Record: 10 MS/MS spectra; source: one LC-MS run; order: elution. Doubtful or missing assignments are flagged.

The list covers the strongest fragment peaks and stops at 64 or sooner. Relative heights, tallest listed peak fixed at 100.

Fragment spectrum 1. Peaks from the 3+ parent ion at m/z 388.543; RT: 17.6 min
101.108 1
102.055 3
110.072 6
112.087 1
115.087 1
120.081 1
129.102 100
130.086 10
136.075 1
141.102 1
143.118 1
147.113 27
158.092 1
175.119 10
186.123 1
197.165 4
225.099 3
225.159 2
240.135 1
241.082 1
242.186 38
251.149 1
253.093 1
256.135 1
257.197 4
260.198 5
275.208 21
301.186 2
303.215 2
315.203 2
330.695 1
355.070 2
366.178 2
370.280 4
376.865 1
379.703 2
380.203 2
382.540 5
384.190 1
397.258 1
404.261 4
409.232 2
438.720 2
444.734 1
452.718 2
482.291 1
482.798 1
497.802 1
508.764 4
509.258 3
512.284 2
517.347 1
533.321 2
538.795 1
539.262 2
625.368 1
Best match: SGKEHIDHIK
Conf.: 0.99
Mods: none
Theoretical neutral mass: 1162.6095 Da
Matched intensity: 68%
Fragment assignments:
101.108: immonium K
102.055: immonium E
110.072: immonium H
129.102: y1-H2O
130.086: y1-NH3
147.113: y1
242.186: y2-H2O
260.198: y2
366.178: HID internal
382.540: p-H2O+++
384.190: b7++
397.258: y3
452.718: b8++
509.258: b9++
512.284: y4
538.795: y9++
539.262: b5
625.368: y5

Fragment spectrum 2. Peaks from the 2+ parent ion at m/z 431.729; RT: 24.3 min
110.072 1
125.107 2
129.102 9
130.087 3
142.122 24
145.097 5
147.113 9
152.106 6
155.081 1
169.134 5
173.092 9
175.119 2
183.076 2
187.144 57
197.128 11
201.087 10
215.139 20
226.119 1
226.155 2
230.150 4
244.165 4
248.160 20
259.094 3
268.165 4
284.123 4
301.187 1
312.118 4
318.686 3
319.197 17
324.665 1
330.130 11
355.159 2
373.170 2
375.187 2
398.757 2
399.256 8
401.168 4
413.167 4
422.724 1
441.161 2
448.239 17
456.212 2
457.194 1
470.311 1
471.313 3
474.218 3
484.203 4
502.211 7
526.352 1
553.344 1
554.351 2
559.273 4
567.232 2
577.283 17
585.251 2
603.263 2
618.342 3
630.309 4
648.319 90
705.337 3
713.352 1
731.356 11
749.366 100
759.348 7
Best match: ITAEEATK
Conf.: 0.99
Mods: none
Theoretical neutral mass: 861.4444 Da
Matched intensity: 79%
Fragment assignments:
129.102: y1-H2O
130.087: y1-NH3
145.097: TA-CO internal
147.113: y1
155.081: TA-H2O internal
173.092: TA internal
183.076: AE-H2O internal
187.144: a2
197.128: b2-H2O
201.087: AE internal
215.139: b2
230.150: y2-H2O
248.160: y2
259.094: EE internal
268.165: b3-H2O
301.187: y3-H2O
312.118: AEE-H2O internal
319.197: y3
324.665: y6++
330.130: AEE internal
375.187: y7++
401.168: AEEA internal
422.724: p-H2O++
448.239: y4
559.273: y5-H2O
577.283: y5
630.309: y6-H2O
648.319: y6
731.356: y7-H2O
749.366: y7

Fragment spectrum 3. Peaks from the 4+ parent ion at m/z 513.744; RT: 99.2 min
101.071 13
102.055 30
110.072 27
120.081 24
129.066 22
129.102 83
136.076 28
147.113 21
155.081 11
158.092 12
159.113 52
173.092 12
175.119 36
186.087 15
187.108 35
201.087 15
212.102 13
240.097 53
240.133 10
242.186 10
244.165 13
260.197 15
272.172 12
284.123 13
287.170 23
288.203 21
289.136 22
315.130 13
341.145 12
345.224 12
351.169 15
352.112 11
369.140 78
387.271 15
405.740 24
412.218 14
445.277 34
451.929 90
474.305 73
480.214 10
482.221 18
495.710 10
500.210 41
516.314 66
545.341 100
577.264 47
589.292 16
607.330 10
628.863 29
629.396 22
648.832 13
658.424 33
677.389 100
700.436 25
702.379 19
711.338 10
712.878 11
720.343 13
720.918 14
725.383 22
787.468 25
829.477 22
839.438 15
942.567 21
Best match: NAENAIEALKEYEPEM(ox)GK
Conf.: 0.90
Mods: oxidation on M16
Theoretical neutral mass: 2050.9517 Da
Matched intensity: 24%
Fragment assignments:
102.055: immonium E
129.102: y1-H2O
136.076: immonium Y
147.113: y1
158.092: a2
186.087: b2
187.108: y2-NH3
287.170: y3-CH4SO
289.136: y5++
315.130: b3
351.169: y3
480.214: y4
500.210: b5
577.264: y5
711.338: y12-H2O++
720.343: y12++

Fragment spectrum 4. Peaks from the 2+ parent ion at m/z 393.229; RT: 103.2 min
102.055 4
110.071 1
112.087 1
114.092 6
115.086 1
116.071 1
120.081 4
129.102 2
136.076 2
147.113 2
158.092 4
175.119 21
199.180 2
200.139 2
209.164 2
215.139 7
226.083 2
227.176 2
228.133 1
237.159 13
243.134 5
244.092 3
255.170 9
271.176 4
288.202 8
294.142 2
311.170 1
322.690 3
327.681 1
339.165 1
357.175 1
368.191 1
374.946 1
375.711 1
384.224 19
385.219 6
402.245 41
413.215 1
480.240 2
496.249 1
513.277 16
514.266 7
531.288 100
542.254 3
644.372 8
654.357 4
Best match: (ac)-VLADLGR
Conf.: 0.65
Close rivals: (ac)-VLADGLR (confidence 0.05)
The peaks leave doubt about the order of one residue pair.
Fragment assignments (first sequence):
112.087: immonium R-NH3
114.092: a1
158.092: y1-NH3
175.119: y1
227.176: a2
237.159: b2-H2O
255.170: b2
322.690: y6++
357.175: ADLG internal
384.224: p-H2O++
513.277: y5-H2O
514.266: y5-NH3
531.288: y5
644.372: y6

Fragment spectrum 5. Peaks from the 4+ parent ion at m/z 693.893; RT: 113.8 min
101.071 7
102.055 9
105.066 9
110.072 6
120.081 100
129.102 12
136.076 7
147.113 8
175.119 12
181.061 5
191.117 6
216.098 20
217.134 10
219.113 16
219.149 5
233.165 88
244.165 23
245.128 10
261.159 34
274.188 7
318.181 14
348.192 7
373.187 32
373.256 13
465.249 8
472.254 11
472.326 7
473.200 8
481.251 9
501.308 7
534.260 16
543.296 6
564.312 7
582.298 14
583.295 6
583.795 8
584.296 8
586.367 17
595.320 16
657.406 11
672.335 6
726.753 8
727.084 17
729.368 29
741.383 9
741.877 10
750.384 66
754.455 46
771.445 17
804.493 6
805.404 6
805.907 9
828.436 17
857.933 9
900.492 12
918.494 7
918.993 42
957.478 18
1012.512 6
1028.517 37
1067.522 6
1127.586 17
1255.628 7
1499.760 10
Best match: KTEHVPPYDVVPSMRPIILVGPSLK
Conf.: 0.90
Mods: none
Theoretical neutral mass: 2771.5408 Da
Matched intensity: 17%
Fragment assignments:
102.055: immonium E
110.072: immonium H
129.102: y1-H2O
136.076: immonium Y
147.113: y1
501.308: y5
534.260: b9++
583.795: b10++
584.296: b10++ isotope
595.320: b5
726.753: y20+++
727.084: y20+++ isotope
754.455: y14++
1067.522: b9

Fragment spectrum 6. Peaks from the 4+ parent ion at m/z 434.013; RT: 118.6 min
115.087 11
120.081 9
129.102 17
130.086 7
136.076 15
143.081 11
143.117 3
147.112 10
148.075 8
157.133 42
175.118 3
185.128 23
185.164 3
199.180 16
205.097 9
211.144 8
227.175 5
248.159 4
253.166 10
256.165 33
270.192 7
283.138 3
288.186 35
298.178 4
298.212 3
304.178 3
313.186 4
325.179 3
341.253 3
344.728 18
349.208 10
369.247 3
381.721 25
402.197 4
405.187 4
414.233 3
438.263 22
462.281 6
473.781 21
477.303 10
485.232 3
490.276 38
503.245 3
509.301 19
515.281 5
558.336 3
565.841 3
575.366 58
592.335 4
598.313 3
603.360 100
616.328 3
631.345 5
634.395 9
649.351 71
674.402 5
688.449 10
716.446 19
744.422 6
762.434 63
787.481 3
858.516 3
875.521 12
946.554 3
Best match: LRYGLLAAILGDKTTK
Conf.: 0.99
Mods: none
Theoretical neutral mass: 1732.0247 Da
Matched intensity: 83%
Fragment assignments:
115.087: AA-CO internal
129.102: y1-H2O
130.086: y1-NH3
136.076: immonium Y
143.081: AA internal
147.112: y1
157.133: LA-CO internal
185.128: LA internal
199.180: LL-CO internal
227.175: LL internal
248.159: y2
253.166: b2-NH3
256.165: LAA internal
270.192: b2
298.212: LLA internal
325.179: y6++
349.208: y3
369.247: LLAA internal
381.721: y7++
402.197: GDKT internal
414.233: LGDK internal
438.263: y8++
462.281: b13+++
473.781: y9++
477.303: y4
490.276: b4
509.301: y10++
565.841: y11++
575.366: a5
592.335: y5
603.360: b5
631.345: y6-H2O
649.351: y6
688.449: a6
716.446: b6
744.422: y7-H2O
762.434: y7
787.481: b7
858.516: b8
875.521: y8
946.554: y9

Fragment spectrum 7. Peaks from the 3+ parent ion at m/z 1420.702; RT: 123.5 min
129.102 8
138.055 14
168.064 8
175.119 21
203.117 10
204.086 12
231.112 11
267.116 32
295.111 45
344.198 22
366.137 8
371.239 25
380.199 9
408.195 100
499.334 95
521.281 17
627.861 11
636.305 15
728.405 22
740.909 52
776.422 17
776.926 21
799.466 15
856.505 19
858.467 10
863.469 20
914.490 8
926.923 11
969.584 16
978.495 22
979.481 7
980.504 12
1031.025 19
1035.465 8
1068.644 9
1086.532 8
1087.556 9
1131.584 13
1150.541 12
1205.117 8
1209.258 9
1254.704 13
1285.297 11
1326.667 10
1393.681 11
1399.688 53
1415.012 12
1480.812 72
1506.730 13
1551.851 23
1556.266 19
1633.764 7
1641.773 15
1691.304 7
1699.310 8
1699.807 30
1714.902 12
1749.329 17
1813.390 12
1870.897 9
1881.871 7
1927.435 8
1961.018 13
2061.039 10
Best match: M(ox)FIIDKVDGDVC(cam)SLNEFSITGSTYAPEGEVLKNDKPVR
Conf.: 0.99
Mods: oxidation on M1 and carbamidomethylation on C12
Theoretical neutral mass: 4259.0766 Da
Matched intensity: 71%
Fragment assignments:
175.119: y1
231.112: b2-CH4SO
267.116: a2
295.111: b2
344.198: b3-CH4SO
371.239: y3
380.199: a3
408.195: b3
499.334: y4
521.281: b4
627.861: y11++
636.305: b5
728.405: y6
740.909: y13++
776.422: y14++
776.926: y14++ isotope
799.466: b7-CH4SO
856.505: y7
863.469: b7
926.923: b16++
969.584: y8
978.495: b8
980.504: y18++
1031.025: y19++
1035.465: b18-NH3++
1068.644: y9
1150.541: b10
1254.704: y11
1415.012: p-NH3+++
1480.812: y13
1551.851: y14
1699.310: y31++
1699.807: y31++ isotope
1714.902: y15
2061.039: y19

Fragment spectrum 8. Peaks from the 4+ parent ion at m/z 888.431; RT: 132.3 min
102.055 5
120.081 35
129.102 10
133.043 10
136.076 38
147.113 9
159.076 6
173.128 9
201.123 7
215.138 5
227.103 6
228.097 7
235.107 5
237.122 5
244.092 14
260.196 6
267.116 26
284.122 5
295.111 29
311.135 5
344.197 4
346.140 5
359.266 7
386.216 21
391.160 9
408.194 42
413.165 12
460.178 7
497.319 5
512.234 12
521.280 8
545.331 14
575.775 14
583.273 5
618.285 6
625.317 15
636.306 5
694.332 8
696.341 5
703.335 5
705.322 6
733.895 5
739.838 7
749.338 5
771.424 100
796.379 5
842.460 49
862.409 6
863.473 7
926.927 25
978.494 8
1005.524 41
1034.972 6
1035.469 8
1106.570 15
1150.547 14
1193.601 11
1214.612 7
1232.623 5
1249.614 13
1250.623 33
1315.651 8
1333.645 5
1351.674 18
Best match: M(ox)FIIDKVDGDVC(cam)SLNEFSITGSTYAPEGEVLK
Conf.: 0.99
Mods: oxidation on M1 and carbamidomethylation on C12
Theoretical neutral mass: 3549.6895 Da
Matched intensity: 89%
Fragment assignments:
102.055: immonium E
120.081: immonium F
129.102: y1-H2O
133.043: immonium C(cam)
136.076: immonium Y
147.113: y1
159.076: TG internal
173.128: SL-CO internal
201.123: SL internal
215.138: IT internal
227.103: PE internal
235.107: FS internal
244.092: NE internal
260.196: y2
267.116: a2
284.122: PEG internal
295.111: b2
344.197: b3-CH4SO
359.266: y3
386.216: y7++
391.160: NEF internal
408.194: b3
413.165: PEGE internal
512.234: PEGEV internal
521.280: b4
545.331: y5
575.775: b10++
625.317: b11++
636.306: b5
705.322: b12++
739.838: b13-H2O++
771.424: y7
796.379: b14-H2O++
842.460: y8
862.409: b15++
863.473: b7
926.927: b16++
978.494: b8
1005.524: y9
1034.972: b18-H2O++
1035.469: b18-NH3++
1106.570: y10
1150.547: b10
1193.601: y11
1232.623: y12-H2O
1249.614: b11
1250.623: y12
1351.674: y13

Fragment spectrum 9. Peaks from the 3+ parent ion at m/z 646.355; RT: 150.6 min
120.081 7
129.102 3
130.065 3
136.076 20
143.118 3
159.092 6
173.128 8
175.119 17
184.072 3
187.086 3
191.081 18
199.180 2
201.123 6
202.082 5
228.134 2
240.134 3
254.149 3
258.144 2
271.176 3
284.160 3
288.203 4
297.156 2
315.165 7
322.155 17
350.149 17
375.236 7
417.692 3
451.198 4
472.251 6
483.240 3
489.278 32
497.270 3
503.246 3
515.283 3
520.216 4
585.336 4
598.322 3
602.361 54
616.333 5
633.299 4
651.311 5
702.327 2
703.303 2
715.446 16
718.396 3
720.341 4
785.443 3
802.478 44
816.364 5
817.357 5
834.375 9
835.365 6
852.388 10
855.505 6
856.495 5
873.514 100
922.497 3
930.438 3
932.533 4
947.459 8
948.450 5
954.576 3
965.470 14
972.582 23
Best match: YWTSLSNLVASLLNSIR
Conf.: 0.99
Mods: none
Theoretical neutral mass: 1936.0418 Da
Matched intensity: 84%
Fragment assignments:
136.076: immonium Y
159.092: immonium W
173.128: SL-CO internal
175.119: y1
184.072: SN-H2O internal
201.123: SL internal
202.082: SN internal
228.134: NL internal
240.134: VAS-H2O internal
258.144: VAS internal
271.176: y2-NH3
288.203: y2
297.156: LSN-H2O internal
315.165: LSN internal
322.155: a2
350.149: b2
375.236: y3
451.198: b3
472.251: y4-NH3
489.278: y4
520.216: b4-H2O
585.336: y5-NH3
602.361: y5
633.299: b5-H2O
651.311: b5
715.446: y6
720.341: b6-H2O
785.443: y7-NH3
802.478: y7
834.375: b7-H2O
835.365: b7-NH3
852.388: b7
855.505: y8-H2O
856.495: y8-NH3
873.514: y8
947.459: b8-H2O
948.450: b8-NH3
954.576: y9-H2O
965.470: b8
972.582: y9

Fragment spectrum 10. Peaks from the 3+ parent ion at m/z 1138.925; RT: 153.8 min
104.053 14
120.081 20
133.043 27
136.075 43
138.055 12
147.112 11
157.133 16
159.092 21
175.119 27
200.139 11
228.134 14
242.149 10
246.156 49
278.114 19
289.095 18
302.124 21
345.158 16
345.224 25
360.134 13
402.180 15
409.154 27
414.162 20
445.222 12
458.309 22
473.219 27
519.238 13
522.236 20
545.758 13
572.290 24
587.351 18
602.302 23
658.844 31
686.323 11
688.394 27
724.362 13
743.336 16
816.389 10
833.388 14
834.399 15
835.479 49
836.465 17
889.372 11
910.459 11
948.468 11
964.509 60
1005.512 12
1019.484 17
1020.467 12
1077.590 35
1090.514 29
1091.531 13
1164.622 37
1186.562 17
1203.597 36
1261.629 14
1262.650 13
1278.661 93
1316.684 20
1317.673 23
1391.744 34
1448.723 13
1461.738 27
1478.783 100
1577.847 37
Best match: ALC(cam)GAVNFWAIIMYNLVSLNSLEFTELVAR
Conf.: 0.99
Mods: carbamidomethylation on C3
Theoretical neutral mass: 3413.7516 Da
Matched intensity: 75%
Fragment assignments:
104.053: immonium M
120.081: immonium F
133.043: immonium C(cam)
136.075: immonium Y
157.133: a2
159.092: immonium W
175.119: y1
200.139: NL-CO internal
228.134: NL internal
246.156: y2
278.114: YN internal
289.095: C(cam)GA internal
345.158: b3
345.224: y3
402.180: b4
409.154: MYN internal
445.222: a5
458.309: y4
473.219: b5
519.238: NFWA internal
522.236: IMYN internal
572.290: b6
587.351: y5
686.323: b7
688.394: y6
833.388: b8
834.399: b8 isotope
964.509: y8
1019.484: b9
1077.590: y9
1090.514: b10
1164.622: y10
1186.562: b11-NH3
1203.597: b11
1261.629: y11-NH3
1278.661: y11
1316.684: b12
1391.744: y12
1461.738: y13-NH3
1478.783: y13
1577.847: y14

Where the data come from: Sample source (organism): Mus musculus. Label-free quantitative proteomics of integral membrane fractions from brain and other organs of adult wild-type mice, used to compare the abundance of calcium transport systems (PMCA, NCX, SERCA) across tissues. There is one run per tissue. Sample conditions: genotype: wild type; material: skeletal muscle; extract: integral membrane fraction (carbonate-extracted); time: adult. Proteolysis was carried out with trypsin.